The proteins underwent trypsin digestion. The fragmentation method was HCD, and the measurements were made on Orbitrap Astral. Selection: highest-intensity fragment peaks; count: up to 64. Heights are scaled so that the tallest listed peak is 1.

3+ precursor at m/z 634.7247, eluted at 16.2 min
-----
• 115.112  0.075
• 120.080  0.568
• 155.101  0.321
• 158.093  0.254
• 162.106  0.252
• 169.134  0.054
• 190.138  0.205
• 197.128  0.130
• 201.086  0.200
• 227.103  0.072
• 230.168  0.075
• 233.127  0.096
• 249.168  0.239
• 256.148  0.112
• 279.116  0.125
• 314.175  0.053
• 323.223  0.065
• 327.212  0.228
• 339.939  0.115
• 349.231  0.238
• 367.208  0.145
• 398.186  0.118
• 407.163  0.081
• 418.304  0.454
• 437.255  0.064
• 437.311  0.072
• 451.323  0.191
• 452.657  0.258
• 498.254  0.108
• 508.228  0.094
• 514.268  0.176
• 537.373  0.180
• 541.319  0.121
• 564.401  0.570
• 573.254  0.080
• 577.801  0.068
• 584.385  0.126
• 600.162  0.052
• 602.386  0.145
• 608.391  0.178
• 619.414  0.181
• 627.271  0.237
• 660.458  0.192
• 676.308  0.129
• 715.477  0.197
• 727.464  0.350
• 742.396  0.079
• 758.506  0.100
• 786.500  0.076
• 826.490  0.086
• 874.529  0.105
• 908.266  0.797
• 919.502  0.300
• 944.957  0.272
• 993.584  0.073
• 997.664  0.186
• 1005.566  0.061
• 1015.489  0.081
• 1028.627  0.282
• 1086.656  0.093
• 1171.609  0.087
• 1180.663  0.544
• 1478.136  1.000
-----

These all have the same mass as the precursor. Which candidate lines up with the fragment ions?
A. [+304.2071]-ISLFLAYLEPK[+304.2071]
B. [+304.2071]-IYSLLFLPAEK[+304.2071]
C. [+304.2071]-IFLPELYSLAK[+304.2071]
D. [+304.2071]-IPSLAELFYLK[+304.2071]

Answer: D, [+304.2071]-IPSLAELFYLK[+304.2071]. b and y ions matched to peaks: 2 for A, 2 for B, 2 for C and 9 for D.

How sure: 99%
Annotated peaks: F immonium at 120.080, b1 at 418.304, y1 at 451.323, internal PSLAE at 498.254, y2 at 564.401, b3 at 602.386, b4 at 715.477, y3 at 727.464, a5 at 758.506, b5 at 786.500, y4 at 874.529, b7 at 1028.627